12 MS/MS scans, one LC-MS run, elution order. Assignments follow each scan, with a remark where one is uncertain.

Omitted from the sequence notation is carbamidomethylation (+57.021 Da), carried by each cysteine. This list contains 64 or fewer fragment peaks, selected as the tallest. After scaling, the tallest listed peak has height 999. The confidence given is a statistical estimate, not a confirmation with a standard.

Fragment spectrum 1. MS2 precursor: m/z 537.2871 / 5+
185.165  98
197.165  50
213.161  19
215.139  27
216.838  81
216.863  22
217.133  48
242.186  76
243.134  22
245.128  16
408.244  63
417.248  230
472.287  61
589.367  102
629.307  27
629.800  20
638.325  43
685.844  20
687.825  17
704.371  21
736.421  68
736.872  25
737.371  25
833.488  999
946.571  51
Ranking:
* VIEIKIEGTEVTLHRPNDSKEM(ox)K [tentative]
Marked peaks: y5+ 638.325; y10++ 629.307; y11++ 685.844; b2+ 213.161; a2+ 185.165

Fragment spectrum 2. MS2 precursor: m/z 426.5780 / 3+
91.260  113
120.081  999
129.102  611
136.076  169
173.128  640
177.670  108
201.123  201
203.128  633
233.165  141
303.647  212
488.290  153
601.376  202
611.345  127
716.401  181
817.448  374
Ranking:
* ISLFTDIGQKR [firm]
Species: Streptococcus mutans
Marked peaks: y4+ 488.290; y5+ 601.376; y6+ 716.401; y7+ 817.448; b2+ 201.123; a2+ 173.128; immonium F 120.081

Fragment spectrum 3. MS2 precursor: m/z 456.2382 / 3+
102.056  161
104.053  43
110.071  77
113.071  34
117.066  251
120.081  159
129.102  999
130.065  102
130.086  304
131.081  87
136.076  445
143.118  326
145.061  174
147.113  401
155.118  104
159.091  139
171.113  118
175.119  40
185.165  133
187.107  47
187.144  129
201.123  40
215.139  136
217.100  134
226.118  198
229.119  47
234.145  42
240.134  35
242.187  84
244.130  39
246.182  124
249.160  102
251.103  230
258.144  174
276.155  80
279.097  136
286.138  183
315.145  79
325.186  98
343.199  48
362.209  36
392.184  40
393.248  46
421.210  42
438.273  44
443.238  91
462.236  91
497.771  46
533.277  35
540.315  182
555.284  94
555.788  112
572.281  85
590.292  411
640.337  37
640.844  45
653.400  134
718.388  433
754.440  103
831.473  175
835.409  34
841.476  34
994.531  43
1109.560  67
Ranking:
* SGLDYIKGAWEK [firm]
Species: Streptococcus mutans
Marked peaks: y1+ 147.113; y2+ 276.155; y3+ 462.236; y4+ 533.277; y5+ 590.292; y6+ 718.388; y7+ 831.473; y8+ 994.531; y8++ 497.771; y9+ 1109.560; y9++ 555.284; y11++ 640.337; b2+ 145.061; b3+ 258.144; y1-H2O+ 129.102; y1-NH3+ 130.086; y5-H2O+ 572.281; b3-H2O+ 240.134; a2+ 117.066; int(GL-CO) 143.118; int(GL) 171.113; int(LD-CO) 201.123; int(LD) 229.119; int(IK) 242.187; int(DY-CO) 251.103; int(DY) 279.097; int(GLD) 286.138; int(GAW) 315.145; int(LDY) 392.184; int(KGAW) 443.238; immonium E 102.056; immonium Y 136.076; immonium W 159.091; y9++ iso1 555.788; y11++ iso1 640.844

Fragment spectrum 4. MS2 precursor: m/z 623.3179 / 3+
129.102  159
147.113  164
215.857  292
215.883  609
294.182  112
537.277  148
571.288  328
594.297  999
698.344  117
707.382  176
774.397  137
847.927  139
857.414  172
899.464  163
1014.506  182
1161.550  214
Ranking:
* RLGQDNTATGFIGGFTGR [tentative]
Marked peaks: y5+ 537.277; y6+ 594.297; y7+ 707.382; y17+++ 571.288; b10+ 1014.506; b11+ 1161.550

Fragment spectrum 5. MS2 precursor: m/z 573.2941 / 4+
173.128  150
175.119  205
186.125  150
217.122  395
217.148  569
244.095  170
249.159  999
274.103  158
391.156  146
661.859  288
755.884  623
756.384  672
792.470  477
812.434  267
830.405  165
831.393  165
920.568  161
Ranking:
* YINEFLGMSADEKAAYIAKR [good]
Species: Streptococcus mutans
Marked peaks: y1+ 175.119; y7+ 792.470; y8+ 920.568; y12++ 661.859; y14++ 755.884; y15++ 812.434; a2+ 249.159; int(NE) 244.095; int(SAD) 274.103; y14++ iso1 756.384

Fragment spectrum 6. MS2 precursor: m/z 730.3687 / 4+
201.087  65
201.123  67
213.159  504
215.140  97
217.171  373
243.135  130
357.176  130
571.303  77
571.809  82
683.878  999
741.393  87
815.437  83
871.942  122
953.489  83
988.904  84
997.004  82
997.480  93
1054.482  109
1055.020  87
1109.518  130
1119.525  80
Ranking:
* LVIENLEDSYNFDPKNPTLRGEQAR [good]
Species: Streptococcus mutans
Marked peaks: y10++ 571.303; y12++ 683.878; y13++ 741.393; y15++ 871.942; y16++ 953.489; y17++ 997.004; b2+ 213.159; int(TL) 215.140; int(IE) 243.135; int(IEN) 357.176; y10++ iso1 571.809

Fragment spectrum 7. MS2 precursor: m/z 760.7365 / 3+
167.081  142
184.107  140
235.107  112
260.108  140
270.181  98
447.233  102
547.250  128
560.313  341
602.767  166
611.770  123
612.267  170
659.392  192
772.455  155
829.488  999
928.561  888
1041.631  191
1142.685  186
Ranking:
* QMIAYHEAGHTIVGLVLSNAR [good]
Species: Streptococcus mutans
Marked peaks: y4+ 447.233; y5+ 560.313; y6+ 659.392; y7+ 772.455; y8+ 829.488; y9+ 928.561; y10+ 1041.631; y11+ 1142.685; b2+ 260.108; b11-NH3++ 611.770; int(AY) 235.107; int(IVG) 270.181; b11-NH3++ iso1 612.267

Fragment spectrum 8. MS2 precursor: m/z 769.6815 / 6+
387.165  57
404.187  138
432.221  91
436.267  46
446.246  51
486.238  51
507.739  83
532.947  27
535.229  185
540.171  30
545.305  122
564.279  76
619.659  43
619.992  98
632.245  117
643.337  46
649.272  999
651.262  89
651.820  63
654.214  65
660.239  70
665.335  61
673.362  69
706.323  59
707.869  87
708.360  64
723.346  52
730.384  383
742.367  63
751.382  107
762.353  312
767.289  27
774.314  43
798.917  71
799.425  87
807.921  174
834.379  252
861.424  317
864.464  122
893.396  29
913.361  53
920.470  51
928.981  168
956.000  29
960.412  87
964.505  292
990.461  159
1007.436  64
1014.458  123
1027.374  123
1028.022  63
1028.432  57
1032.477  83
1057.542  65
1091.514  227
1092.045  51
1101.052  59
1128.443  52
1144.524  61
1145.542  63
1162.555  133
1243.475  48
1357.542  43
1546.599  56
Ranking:
* GIHKNDKAANDHLSILEAWSYNDTPYLHDDGDNMINMDNR [good]
Species: Streptococcus mutans
Marked peaks: y3+ 404.187; y4+ 535.229; y5+ 649.272; y6+ 762.353; y7+ 893.396; y8+ 1007.436; y13+ 1546.599; y16++ 960.412; b4+ 436.267; b6+ 665.335; b8+ 864.464; b13++ 707.869; b14++ 751.382; b15++ 807.921; b17++ 928.981; b17+++ 619.659; b18++ 964.505; b18+++ 643.337; b19++ 1057.542; b20++ 1101.052; b30+++ 1145.542; y3-NH3+ 387.165; y5-NH3+ 632.245; b14-H2O++ 742.367; b15-H2O++ 798.917; b17-NH3++ 920.470; b18-NH3++ 956.000; b20-H2O++ 1092.045; b15-H2O++ iso1 799.425

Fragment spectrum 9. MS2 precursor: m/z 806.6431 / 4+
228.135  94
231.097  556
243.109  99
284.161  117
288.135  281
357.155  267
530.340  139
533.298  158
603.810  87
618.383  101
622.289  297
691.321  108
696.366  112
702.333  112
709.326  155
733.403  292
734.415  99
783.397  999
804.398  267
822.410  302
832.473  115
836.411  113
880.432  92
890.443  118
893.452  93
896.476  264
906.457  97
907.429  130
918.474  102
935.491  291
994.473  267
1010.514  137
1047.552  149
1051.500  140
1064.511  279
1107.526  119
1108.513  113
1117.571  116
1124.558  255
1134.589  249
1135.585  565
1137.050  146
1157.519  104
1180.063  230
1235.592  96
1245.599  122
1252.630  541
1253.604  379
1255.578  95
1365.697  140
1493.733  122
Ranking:
* TEWTSIFSGLDSDKYQIGANNISYTKER [good]
Marked peaks: y4+ 533.298; y5+ 696.366; y6+ 783.397; y7+ 896.476; y8+ 1010.514; y9+ 1124.558; y11+ 1252.630; y12+ 1365.697; y13+ 1493.733; y18++ 1051.500; y21++ 1180.063; y22++ 1253.604; b2+ 231.097; b20++ 1107.526; y11-NH3+ 1235.592; b23-H2O++ 1255.578
Likely also present: VKANMGFGICGFSNTVDSLSAIK (3+, m/z 806.07): y7+ 733.403; y8+ 832.473; b9+ 918.474; y10+ 1047.552; y11+ 1134.589

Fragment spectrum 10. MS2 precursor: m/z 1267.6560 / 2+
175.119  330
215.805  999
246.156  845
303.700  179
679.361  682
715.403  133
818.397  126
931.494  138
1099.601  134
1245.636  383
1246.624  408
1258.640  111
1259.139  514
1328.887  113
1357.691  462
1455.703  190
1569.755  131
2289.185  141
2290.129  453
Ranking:
* TYSAQTALLIDEEVRELLNEAR [tentative]
Marked peaks: y1+ 175.119; y2+ 246.156; y6+ 715.403; y9+ 1099.601; y11+ 1357.691; y11++ 679.361; b20+ 2289.185; y12-NH3+ 1455.703; b8-H2O+ 818.397; b9-H2O+ 931.494; precursor-H2O++ 1258.640; precursor-NH3++ 1259.139

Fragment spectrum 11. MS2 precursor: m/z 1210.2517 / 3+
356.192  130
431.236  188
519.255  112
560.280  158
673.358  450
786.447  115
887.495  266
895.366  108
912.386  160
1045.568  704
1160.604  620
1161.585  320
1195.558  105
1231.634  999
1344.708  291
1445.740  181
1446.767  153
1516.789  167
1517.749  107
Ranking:
* GANIYMDFPSVGATQNLMMAATLADGTTIIENAAR [good]
Species: Streptococcus mutans
Marked peaks: y4+ 431.236; y5+ 560.280; y6+ 673.358; y7+ 786.447; y8+ 887.495; y10+ 1045.568; y11+ 1160.604; y12+ 1231.634; y13+ 1344.708; y14+ 1445.740; y15+ 1516.789; b4+ 356.192; b5+ 519.255; b8+ 912.386; b11+ 1195.558; b8-NH3+ 895.366

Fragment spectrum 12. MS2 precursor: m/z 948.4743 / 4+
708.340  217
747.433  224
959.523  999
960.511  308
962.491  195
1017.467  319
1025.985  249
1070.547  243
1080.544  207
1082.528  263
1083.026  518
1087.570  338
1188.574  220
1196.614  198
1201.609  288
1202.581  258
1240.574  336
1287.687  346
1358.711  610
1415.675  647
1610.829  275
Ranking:
* VEGIGERIESMVDLVIEADDYVASIQPDKTIETR [good]
Species: Streptococcus mutans
Marked peaks: y6+ 747.433; y8+ 959.523; y9+ 1087.570; y11+ 1287.687; y12+ 1358.711; y18++ 1025.985; y19++ 1082.528; b10+ 1070.547; b13+ 1415.675; b13++ 708.340; y18-NH3++ 1017.467; b15-NH3+ 1610.829; b18-NH3++ 962.491; y19++ iso1 1083.026

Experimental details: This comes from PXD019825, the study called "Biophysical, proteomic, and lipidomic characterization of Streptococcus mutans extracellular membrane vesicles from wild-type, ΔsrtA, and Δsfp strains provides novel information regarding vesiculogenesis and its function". Origin (species): Streptococcus mutans serotype C. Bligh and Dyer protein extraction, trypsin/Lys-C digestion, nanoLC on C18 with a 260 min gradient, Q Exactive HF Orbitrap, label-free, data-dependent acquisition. Sample details: material: cytoplasmic membrane; medium: Terleckyj defined medium; genotype: sfp deletion. Peptides were produced with trypsin as the protease. These spectra were measured on Q Exactive HF.